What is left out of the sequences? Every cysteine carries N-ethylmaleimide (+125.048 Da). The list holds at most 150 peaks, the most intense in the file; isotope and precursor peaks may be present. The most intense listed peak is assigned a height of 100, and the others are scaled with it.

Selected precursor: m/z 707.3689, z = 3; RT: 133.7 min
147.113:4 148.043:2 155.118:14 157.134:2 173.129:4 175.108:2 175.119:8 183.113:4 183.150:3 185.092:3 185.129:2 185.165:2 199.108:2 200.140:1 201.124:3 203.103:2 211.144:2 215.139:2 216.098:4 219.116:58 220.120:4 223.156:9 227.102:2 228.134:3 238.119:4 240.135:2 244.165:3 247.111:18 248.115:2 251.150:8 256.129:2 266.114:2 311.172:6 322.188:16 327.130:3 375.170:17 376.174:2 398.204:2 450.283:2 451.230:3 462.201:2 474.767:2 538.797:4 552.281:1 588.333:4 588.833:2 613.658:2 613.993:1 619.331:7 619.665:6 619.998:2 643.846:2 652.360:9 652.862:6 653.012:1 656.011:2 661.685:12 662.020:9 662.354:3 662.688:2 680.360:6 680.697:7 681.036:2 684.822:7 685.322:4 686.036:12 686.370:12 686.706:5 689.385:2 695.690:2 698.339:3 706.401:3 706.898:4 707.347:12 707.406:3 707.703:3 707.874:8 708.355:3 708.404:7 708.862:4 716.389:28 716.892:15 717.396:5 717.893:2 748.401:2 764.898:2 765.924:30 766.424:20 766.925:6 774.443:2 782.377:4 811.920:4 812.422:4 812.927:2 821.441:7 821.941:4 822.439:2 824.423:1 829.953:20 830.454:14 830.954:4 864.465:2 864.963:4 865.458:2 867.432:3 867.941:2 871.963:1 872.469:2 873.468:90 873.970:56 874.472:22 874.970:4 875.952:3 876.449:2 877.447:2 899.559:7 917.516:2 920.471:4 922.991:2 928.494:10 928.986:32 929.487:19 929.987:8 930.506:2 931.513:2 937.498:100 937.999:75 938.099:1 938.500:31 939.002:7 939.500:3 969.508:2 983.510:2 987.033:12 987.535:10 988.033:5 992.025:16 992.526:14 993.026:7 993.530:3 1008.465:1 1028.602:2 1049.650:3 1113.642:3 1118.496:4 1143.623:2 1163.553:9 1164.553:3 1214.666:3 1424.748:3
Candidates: {"M(+15.99)VQSQVQQVQVLREEFR": "confident"}
Elemental formula: C90H150N28O29S
Calculated mass: 2119.0844 Da
Matched intensity: 71%
Bonds covered: 13 of 16
From protein: Short stop, isoform H (shot, A1Z9J3)
Protein positions: 5827-5843
Taxon: Drosophila melanogaster
Annotation: 175.12 = y1, 322.19 = y2, 451.23 = y3, 474.77 = y7++, 538.80 = y8++, 588.33 = y9++, 652.36 = y10++, 716.39 = y11++, 765.92 = y12++, 829.95 = y13++, 873.47 = y14++, 937.50 = y15++, 987.03 = y16++, 247.11 = b2, 375.17 = b3, 462.20 = b4, 643.85 = y10-NH3++, 821.44 = y13-NH3++, 864.47 = y14-H2O++, 864.96 = y14-NH3++, 928.49 = y15-H2O++, 928.99 = y15-NH3++, 183.11 = b2-CH4SO, 311.17 = b3-CH4SO, 398.20 = b4-CH4SO, 219.12 = a2, 686.04 = prec-CH4SO+++, 200.14 = int VQ-CO, 216.10 = int QS, 228.13 = int VQ, 220.12 = a2 isotope, 248.12 = b2 isotope, 376.17 = b3 isotope, 588.83 = y9++ isotope, 652.86 = y10++ isotope, 686.37 = prec-CH4SO+++ isotope, 686.71 = prec-CH4SO+++ 2nd isotope, 716.89 = y11++ isotope, 717.40 = y11++ 2nd isotope, 717.89 = y11++ 3rd isotope, 766.42 = y12++ isotope, 766.93 = y12++ 2nd isotope, 821.94 = y13-NH3++ isotope, 822.44 = y13-NH3++ 2nd isotope, 830.45 = y13++ isotope, 830.95 = y13++ 2nd isotope, 865.46 = y14-NH3++ isotope, 873.97 = y14++ isotope, 874.47 = y14++ 2nd isotope, 874.97 = y14++ 3rd isotope, 929.49 = y15-NH3++ isotope, 929.99 = y15-NH3++ 2nd isotope, 938.00 = y15++ isotope, 938.50 = y15++ 2nd isotope, 939.00 = y15++ 3rd isotope, 987.54 = y16++ isotope, 988.03 = y16++ 2nd isotope

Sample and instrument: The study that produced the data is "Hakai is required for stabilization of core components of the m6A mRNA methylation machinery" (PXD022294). The sample was prepared from Drosophila melanogaster. Recorded for this sample: strain: S2R+; material: cells; genotype: control knockdown (lacZ dsRNA). Peptides were produced with trypsin as the protease. Fragmentation by HCD; spectra measured on Q Exactive Plus.